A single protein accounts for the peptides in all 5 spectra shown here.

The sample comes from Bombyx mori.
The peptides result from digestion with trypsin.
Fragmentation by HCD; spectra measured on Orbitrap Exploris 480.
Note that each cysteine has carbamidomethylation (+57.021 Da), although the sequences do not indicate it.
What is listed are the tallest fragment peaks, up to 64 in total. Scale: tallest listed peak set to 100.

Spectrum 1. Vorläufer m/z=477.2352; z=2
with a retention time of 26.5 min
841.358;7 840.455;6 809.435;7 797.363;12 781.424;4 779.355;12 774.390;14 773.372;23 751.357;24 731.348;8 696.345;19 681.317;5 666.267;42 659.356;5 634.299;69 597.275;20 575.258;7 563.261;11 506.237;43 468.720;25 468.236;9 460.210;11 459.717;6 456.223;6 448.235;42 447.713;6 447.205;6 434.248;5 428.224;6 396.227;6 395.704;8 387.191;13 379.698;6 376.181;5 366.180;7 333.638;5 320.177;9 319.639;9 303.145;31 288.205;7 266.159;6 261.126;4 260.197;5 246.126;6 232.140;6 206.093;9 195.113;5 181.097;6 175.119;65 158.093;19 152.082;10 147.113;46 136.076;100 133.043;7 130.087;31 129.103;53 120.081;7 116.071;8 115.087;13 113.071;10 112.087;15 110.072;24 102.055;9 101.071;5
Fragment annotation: Y immonium at 136.076, y5 at 634.299, y1 at 175.119, b4 at 506.237, b5 at 666.267, y3 at 448.235, b2-NH3 at 303.145, prec-NH3++ at 468.720, a6 at 751.357, y6-NH3 at 773.372, y1-NH3 at 158.093, R-NH3 immonium at 112.087, y6-NH3++ at 387.191, b6 at 779.355, y4 at 563.261, prec-H2O++ at 468.236, y6++ at 395.704, C(cam) immonium at 133.043, y2 at 288.205, b5++ at 333.638
Possible peptides:
- YRADCIR, probability 99%

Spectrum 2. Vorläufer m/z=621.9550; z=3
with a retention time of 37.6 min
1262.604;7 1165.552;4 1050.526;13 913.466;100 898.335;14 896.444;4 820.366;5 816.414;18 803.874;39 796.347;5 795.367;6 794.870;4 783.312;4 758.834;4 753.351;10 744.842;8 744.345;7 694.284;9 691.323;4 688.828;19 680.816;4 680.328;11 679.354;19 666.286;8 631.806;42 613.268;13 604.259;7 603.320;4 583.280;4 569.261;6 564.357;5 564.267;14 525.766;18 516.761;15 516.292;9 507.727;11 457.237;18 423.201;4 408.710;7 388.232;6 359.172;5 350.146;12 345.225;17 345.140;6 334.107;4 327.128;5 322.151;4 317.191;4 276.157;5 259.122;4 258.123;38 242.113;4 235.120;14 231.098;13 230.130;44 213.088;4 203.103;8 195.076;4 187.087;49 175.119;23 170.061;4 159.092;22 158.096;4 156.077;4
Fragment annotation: y8 at 913.466, a2 at 230.130, y11++ at 631.806, y14++ at 803.874, b2 at 258.123, y1 at 175.119, W immonium at 159.092, y12++ at 688.828, y6 at 679.354, y9++ at 525.766, y8++ at 457.237, y7 at 816.414, int HP at 235.120, y9 at 1050.526, int TE at 231.098, int PDH at 350.146, y13++ at 753.351, y5 at 516.292, int TE-CO at 203.103, y13-NH3++ at 744.842, y7++ at 408.710, y13-H2O++ at 744.345, y11 at 1262.604, int TEN at 345.140, y14-NH3++ at 795.367, y4 at 388.232, b3 at 359.172, y10 at 1165.552, y14-H2O++ at 794.870, int PD at 213.088, y8-NH3 at 896.444, y3 at 317.191, y10++ at 583.280
Possible peptides:
- AWTENPDHPHYQAAAR, probability 99%

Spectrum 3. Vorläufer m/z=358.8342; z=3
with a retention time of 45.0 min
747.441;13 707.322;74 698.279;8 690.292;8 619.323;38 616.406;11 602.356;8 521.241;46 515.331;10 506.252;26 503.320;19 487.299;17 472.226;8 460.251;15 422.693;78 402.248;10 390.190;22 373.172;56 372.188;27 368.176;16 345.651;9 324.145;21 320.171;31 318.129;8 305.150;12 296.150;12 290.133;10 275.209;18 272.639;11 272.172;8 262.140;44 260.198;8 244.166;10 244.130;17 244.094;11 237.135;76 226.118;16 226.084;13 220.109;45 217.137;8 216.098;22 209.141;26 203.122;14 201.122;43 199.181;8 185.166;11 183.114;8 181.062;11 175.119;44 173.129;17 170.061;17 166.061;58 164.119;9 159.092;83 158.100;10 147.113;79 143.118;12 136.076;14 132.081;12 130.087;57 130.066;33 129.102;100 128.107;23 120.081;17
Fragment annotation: y1-H2O at 129.102, W immonium at 159.092, y1 at 147.113, y6++ at 422.693, y5 at 707.322, y1-NH3 at 130.087, y3-NH3 at 373.172, y4 at 521.241, y2 at 262.140, y3-H2O at 372.188, y2-H2O at 244.130, b3 at 368.176, a2 at 203.122, y5-NH3++ at 345.651, y5-NH3 at 690.292, y7++ at 472.226
Possible peptides:
- MVHWMQDK, probability 99%

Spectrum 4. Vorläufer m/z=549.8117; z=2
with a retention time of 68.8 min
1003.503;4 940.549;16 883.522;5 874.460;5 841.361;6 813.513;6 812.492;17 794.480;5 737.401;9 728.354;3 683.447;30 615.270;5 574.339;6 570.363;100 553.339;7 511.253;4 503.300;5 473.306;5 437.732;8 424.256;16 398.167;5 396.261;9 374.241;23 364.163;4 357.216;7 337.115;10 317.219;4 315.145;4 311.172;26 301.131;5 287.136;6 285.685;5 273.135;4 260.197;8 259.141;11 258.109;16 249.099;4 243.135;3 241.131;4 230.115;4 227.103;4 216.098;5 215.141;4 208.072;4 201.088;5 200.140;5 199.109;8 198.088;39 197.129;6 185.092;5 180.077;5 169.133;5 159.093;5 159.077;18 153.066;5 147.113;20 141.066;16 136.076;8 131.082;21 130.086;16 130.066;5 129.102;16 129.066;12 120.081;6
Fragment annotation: y5 at 570.363, b3-H2O at 198.088, y6 at 683.447, int PVN at 311.172, y3 at 374.241, a2 at 131.082, y1 at 147.113, b2 at 159.077, y7 at 812.492, y1-H2O at 129.102, b2-H2O at 141.066, y1-NH3 at 130.086, int GAE at 258.109, int LPVN at 424.256, y9 at 940.549, int GA at 129.066, a4 at 259.141, y2 at 260.197, y5-NH3 at 553.339, y3-NH3 at 357.216, int PV at 197.129, b4 at 287.136, b3 at 216.098, y7-H2O at 794.480, y8 at 883.522, b5-H2O at 398.167, y4 at 473.306, int PV-CO at 169.133, int AE at 201.088, y5++ at 285.685, int TGA at 230.115, b6-H2O at 511.253, int EL-CO at 215.141, int EL at 243.135
Possible peptides:
- GTGAELPVNLK, probability 99%

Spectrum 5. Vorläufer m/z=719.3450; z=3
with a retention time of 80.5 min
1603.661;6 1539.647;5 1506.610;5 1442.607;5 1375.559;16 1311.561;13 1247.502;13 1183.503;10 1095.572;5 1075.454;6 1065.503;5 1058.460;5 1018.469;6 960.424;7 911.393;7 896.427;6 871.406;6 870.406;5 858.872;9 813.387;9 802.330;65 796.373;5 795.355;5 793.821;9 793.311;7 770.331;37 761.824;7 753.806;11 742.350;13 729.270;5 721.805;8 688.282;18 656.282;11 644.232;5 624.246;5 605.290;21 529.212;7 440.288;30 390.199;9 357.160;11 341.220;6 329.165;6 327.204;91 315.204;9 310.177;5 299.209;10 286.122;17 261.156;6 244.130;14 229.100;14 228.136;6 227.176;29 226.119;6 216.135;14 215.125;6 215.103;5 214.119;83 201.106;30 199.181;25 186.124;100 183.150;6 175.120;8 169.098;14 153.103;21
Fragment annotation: a2 at 186.124, b3 at 327.204, b2 at 214.119, y15++ at 802.330, y15-CH4SO++ at 770.331, b4 at 440.288, int PM-CO at 201.106, int LL at 227.176, int LL-CO at 199.181, y5 at 605.290, y13++ at 688.282, int PMG at 286.122, y13 at 1375.559, int PM at 229.100, y13-CH4SO at 1311.561, y11 at 1247.502, y6 at 742.350, y14++ at 753.806, int PMGA at 357.160, y13-CH4SO++ at 656.282, a3 at 299.209, y11-CH4SO at 1183.503, y16++ at 858.872, y3 at 390.199, y15-NH3++ at 793.821, y7 at 813.387, y14-CH4SO++ at 721.805, int PMGAGD at 529.212, y8 at 960.424, y9 at 1075.454, y15 at 1603.661, y8-CH4SO at 896.427, b2 isotope at 215.125, y14 at 1506.610, b3-NH3 at 310.177, y14-CH4SO at 1442.607, y15-CH4SO at 1539.647
Possible peptides:
- NVLLLPMGAGDDM(+15.99)AHSQNEK, probability 95%

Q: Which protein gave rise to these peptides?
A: Peptidase M20 dimerisation domain-containing protein (A0A8R2APB7).

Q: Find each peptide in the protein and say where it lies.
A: YRADCIR (87-93), MVHWMQDK (94-101), GTGAELPVNLK (198-208), AWTENPDHPHYQAAAR (435-450), NVLLLPMGAGDDMAHSQNEK (482-501).

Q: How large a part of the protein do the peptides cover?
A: The coverage comes to 62 of 526 residues, or 12%.